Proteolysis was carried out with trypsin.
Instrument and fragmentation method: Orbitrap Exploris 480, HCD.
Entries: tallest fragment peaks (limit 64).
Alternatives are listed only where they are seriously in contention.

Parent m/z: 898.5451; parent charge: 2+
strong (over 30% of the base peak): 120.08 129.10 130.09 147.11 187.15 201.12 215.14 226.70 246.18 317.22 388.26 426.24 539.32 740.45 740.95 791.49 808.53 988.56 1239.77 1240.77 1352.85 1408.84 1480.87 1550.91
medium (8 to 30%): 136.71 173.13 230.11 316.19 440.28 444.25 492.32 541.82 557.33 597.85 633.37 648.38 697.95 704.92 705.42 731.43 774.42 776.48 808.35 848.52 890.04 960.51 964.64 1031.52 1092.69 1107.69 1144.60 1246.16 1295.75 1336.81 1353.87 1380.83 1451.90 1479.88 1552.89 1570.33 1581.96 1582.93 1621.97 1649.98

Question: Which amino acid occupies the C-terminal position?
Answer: Lysine, K.

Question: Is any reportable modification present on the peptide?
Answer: No, there is none to report.

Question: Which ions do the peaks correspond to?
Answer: a2 (187.15); b9 (988.56); y1 (147.11); y8 (808.53); b2 (215.14); b15 (1550.91); y2 (246.18); y15^2 (791.49); y1-H2O (129.10); y14^2 (740.95); y4 (388.26); y1-NH3 (130.09); y11 13C (1240.77); b5-H2O (426.24); y12 (1352.85); imm(F) (120.08); y3 (317.22); y11 (1239.77); b14^2 (740.45); b6-H2O (539.32); b13 (1408.84); b16 (1649.98); y15 (1581.96); b5 (444.25); b13^2 13C (705.42); y9 (964.64); b14 (1479.88); int TGA (230.11); y10 (1092.69); b12^2 (648.38); int PPLIA (492.32); b12 (1295.75); b13^2 (704.92); precursor-NH3^2 (890.04); b6 (557.33); b3 (316.19); b14-H2O^2 (731.43)

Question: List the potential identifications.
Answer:
- TLTGALFQRPPLIAAVK (secure, 99%)

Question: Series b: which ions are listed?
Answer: b2, b3, b5, b6, b9, b12, b13, b14, b15 and b16.